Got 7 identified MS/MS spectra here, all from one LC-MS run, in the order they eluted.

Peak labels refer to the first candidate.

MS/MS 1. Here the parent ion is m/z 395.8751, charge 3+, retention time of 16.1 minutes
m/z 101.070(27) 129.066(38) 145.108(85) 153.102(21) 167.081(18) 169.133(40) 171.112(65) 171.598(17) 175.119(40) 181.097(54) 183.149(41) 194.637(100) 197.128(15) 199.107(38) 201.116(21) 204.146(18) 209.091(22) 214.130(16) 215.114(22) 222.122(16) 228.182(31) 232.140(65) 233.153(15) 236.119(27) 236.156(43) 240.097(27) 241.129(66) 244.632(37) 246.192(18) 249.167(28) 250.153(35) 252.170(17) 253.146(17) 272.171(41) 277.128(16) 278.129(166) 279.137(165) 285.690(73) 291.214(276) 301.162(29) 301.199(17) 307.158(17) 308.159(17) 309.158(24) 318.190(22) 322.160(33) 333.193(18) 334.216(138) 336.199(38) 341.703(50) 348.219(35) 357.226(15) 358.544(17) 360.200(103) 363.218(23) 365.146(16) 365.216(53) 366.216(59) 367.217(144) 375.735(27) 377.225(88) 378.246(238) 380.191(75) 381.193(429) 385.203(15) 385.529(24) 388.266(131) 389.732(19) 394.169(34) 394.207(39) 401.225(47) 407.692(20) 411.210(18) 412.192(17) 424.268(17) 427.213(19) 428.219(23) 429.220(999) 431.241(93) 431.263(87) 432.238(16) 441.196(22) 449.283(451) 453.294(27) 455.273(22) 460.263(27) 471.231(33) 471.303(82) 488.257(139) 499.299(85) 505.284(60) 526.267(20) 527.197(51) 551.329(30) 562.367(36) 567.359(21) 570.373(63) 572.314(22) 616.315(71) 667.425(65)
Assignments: y1 +K[iTRAQ4plex] (291.214), y2 +S (378.246), y3 +A (449.283), y4 +L (562.367), b1 +[iTRAQ4plex]-S (232.140), b3 +S[Phospho]Q (527.197), b2-H3PO4 (301.162), b3-H3PO4 (429.220), a1 (204.146), p-H3PO4^3+ (363.218), imm. Q (101.070), whole tag (145.108)
Possible identities: {"[iTRAQ4plex]-SS[Phospho]QPLASK[iTRAQ4plex]": "95%"}

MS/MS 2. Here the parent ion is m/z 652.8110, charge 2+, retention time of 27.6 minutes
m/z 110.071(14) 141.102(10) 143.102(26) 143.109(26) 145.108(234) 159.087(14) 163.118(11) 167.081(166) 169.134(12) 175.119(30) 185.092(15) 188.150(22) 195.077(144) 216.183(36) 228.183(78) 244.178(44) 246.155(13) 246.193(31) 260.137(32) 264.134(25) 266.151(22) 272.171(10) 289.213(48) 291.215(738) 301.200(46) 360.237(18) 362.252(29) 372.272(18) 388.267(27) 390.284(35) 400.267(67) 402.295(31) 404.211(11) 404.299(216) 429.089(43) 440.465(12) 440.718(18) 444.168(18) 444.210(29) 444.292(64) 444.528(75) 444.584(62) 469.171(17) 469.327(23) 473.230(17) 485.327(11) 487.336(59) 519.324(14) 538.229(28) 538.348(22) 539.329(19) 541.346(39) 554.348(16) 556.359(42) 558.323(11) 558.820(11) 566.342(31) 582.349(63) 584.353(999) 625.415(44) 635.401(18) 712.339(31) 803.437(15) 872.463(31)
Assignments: y1 +K[iTRAQ4plex] (291.215), y2 +L (404.299), y3 +D (519.324), b1 +[iTRAQ4plex]-V (244.178), b2 +C[Carbamidomethyl] (404.211), y6-H3PO4 (803.437), b3-H3PO4 (473.230), a1 (216.183), internal TNDL (444.210)
Possible identities: {"[iTRAQ4plex]-VC[Carbamidomethyl]S[Phospho]TNDLK[iTRAQ4plex]": "85%", "[iTRAQ4plex]-VC[Carbamidomethyl]ST[Phospho]NDLK[iTRAQ4plex]": "15%"}

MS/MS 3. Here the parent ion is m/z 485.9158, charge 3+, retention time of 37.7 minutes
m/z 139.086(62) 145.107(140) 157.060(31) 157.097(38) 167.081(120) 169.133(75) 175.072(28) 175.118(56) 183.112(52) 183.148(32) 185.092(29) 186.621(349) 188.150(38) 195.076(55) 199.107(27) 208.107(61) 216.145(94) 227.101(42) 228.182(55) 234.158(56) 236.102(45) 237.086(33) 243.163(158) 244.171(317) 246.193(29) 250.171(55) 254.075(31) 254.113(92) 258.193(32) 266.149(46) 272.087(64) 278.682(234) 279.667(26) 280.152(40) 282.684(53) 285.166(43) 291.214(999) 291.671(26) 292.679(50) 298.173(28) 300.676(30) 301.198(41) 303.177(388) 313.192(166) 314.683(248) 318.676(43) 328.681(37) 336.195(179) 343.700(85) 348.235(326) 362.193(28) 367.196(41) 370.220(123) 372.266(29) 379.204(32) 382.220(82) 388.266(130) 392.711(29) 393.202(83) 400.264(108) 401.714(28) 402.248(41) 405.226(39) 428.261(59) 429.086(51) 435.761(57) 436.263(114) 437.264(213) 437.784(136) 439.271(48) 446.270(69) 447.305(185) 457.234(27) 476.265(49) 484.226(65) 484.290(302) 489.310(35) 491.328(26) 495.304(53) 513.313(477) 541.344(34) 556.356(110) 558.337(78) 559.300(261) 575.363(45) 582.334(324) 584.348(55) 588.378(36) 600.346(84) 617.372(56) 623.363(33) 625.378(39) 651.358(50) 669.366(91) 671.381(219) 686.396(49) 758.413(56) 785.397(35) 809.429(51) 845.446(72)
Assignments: y1 +K[iTRAQ4plex] (291.214), y3^2+ +PV (244.171), b1 +[iTRAQ4plex]-A (216.145), b2 +S (303.177), b4 +PL (513.313), b5 +S (600.346), y4-H3PO4 (556.356), y4-H3PO4^2+ (278.682), y5-H3PO4 (671.381), y5-H3PO4^2+ (336.195), y6-H3PO4 (758.413), y7-H3PO4 (845.446), b2-H2O (285.166), b3-H2O (382.220), b4-H2O (495.304), b5-H2O (582.334), b6-H2O (669.366), a1 (188.150), internal SPL (298.173), whole tag (145.107)
Possible identities: {"[iTRAQ4plex]-ASPLSSDS[Phospho]PVK[iTRAQ4plex]": "99%"}

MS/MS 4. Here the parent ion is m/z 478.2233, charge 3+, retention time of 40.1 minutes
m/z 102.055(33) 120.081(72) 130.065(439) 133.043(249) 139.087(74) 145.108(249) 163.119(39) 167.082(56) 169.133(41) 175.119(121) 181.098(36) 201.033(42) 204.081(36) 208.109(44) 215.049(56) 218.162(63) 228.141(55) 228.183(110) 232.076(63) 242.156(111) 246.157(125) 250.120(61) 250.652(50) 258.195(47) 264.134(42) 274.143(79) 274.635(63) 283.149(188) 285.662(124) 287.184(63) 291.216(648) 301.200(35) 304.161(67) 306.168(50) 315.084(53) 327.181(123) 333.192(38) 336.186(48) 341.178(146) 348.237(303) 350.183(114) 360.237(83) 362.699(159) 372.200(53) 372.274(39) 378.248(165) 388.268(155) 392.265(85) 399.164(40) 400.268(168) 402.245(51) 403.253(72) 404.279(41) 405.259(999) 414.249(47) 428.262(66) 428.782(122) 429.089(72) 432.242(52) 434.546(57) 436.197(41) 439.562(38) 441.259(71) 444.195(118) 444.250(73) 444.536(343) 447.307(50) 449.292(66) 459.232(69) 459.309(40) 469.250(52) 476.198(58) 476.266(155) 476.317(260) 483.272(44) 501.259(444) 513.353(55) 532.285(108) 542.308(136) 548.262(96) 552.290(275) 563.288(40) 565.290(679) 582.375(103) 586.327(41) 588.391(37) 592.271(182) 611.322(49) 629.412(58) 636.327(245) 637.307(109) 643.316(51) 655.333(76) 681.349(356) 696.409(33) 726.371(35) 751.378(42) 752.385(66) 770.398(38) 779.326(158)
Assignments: y1 +K[iTRAQ4plex] (291.216), y2 +G (348.237), y3 +G (405.259), y4 +C[Carbamidomethyl] (565.290), y4^2+ (283.149), y5 +A (636.327), b1 +[iTRAQ4plex]-T (246.157), y4-NH3 (548.262), y4-NH3^2+ (274.635), b3-H3PO4 (501.259), b5-H2O (779.326), b6-H3PO4 (770.398), a1 (218.162), imm. C(cam) (133.043), whole tag (145.108)
Possible identities: {"[iTRAQ4plex]-TWS[Phospho]PTAC[Carbamidomethyl]GGK[iTRAQ4plex]": "99%"}

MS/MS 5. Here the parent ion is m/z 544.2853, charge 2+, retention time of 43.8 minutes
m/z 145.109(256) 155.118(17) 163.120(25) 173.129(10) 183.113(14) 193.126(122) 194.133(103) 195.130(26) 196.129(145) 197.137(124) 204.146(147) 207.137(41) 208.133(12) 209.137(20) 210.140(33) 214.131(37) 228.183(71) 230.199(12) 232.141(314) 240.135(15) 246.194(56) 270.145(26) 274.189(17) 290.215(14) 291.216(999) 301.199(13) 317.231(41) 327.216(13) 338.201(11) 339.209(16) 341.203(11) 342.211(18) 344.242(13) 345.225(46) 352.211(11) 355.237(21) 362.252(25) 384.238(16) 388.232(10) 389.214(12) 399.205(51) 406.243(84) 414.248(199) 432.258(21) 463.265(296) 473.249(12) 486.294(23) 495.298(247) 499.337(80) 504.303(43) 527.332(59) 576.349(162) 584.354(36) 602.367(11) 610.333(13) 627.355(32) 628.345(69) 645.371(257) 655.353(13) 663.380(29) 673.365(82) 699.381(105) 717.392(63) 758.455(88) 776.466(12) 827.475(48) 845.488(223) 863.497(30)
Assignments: y1 +K[iTRAQ4plex] (291.216), y2 +D (406.243), y3 +G (463.265), y4 +L (576.349), b1 +[iTRAQ4plex]-S (232.141), b2 +L (345.225), y1-NH3 (274.189), y2-H2O (388.232), y2-NH3 (389.214), y5-H3PO4 (645.371), y6-H3PO4 (758.455), b2-H2O (327.216), b3-H3PO4 (414.248), b4-H3PO4 (527.332), b5-H3PO4 (584.354), b6-H3PO4 (699.381), a1 (204.146), a2 (317.231), p-H3PO4^2+ (495.298), whole tag (145.109)
Possible identities: {"[iTRAQ4plex]-SLS[Phospho]LGDK[iTRAQ4plex]": "99%"}

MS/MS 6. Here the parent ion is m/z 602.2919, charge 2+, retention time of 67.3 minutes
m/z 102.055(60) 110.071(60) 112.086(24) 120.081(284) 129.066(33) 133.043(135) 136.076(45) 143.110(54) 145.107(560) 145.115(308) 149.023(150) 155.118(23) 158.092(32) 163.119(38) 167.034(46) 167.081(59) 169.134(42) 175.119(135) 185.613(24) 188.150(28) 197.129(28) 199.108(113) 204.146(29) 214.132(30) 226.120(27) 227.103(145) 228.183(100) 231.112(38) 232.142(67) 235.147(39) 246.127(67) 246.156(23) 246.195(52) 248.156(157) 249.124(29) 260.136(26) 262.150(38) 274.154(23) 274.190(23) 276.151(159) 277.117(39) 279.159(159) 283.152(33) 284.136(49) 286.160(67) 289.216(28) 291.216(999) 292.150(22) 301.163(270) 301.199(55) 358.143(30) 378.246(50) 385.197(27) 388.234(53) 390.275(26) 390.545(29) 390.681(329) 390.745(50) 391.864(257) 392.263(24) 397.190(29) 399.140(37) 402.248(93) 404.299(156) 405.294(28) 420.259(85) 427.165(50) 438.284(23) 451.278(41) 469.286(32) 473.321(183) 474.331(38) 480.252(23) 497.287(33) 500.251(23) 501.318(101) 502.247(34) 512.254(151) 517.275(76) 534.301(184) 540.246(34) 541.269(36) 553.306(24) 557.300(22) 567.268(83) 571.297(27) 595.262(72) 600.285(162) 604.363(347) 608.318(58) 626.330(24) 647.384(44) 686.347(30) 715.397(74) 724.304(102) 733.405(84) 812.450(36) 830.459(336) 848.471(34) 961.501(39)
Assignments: y1 +K[iTRAQ4plex] (291.216), y2 +I (404.299), y3 +S[Phospho] (571.297), b1 +[iTRAQ4plex]-M (276.151), b3 +PE (502.247), y1-NH3 (274.190), y3-H3PO4 (473.321), y4-H3PO4 (604.363), y5-H3PO4 (733.405), y6-H3PO4 (830.459), a1 (248.156), p-H3PO4^2+ (553.306), internal PEM (358.143), imm. E (102.055)
Possible identities: {"[iTRAQ4plex]-MPEMS[Phospho]IK[iTRAQ4plex]": "98%"}

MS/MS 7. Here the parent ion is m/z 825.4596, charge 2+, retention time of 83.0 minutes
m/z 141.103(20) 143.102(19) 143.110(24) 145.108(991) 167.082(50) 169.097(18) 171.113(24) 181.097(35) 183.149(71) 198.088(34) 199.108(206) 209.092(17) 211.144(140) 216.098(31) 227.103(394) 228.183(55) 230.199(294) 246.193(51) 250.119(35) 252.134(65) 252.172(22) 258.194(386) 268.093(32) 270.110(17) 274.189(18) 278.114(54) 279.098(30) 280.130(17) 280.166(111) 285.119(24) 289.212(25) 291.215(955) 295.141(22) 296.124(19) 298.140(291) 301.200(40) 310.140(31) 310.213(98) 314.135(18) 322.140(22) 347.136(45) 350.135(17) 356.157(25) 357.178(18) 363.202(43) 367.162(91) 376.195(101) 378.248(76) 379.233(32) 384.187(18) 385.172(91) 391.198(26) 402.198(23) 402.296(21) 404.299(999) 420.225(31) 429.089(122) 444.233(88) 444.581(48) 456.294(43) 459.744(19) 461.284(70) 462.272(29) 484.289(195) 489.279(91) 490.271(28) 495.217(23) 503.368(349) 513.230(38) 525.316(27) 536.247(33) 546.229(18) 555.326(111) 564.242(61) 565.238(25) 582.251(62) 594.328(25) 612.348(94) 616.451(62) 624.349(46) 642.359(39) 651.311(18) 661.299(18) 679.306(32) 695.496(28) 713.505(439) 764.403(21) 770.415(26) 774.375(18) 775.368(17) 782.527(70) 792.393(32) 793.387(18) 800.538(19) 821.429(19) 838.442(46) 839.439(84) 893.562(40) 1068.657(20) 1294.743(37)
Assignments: y1 +K[iTRAQ4plex] (291.215), y2 +L (404.299), y3 +V (503.368), y4 +L (616.451), y5 +P (713.505), b1 +[iTRAQ4plex]-L (258.194), b3 +PE (484.289), b4 +A (555.326), b5 +S (642.359), b6 +Q (770.415), y1-NH3 (274.189), y6-H3PO4 (782.527), y9-H3PO4 (1068.657), y11-H3PO4 (1294.743), b5-H2O (624.349), b7-H3PO4 (839.439), a1 (230.199), a3 (456.294), internal PL-CO (183.149), internal SQ-H2O (198.088), internal PE-CO (199.108), internal PE-H2O (209.092), internal PL (211.144), internal SQ (216.098), internal PE (227.103), internal PEA-H2O (280.130), internal PEA (298.140), internal PLV (310.213), internal PEAS (385.172), internal PEASQ (513.230), whole tag (145.108)
Possible identities: {"[iTRAQ4plex]-LPEASQS[Phospho]PLVLK[iTRAQ4plex]": "98%"}

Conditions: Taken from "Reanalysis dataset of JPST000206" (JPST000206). The analysed material came from Homo sapiens. Quantitative phosphoproteomics comparing a metastatic clone of the colorectal cancer cell line HCT116 with its non-metastatic parent clone. Conditions of this sample: strain: HCT116; material: cells; extract: IMAC phosphopeptide enrichment; itraq mix: metastatic clone (116, 117) and non-metastatic parent clone (114, 115). Enzymatic digestion was performed using trypsin. Instrument for these spectra: LTQ Orbitrap Velos.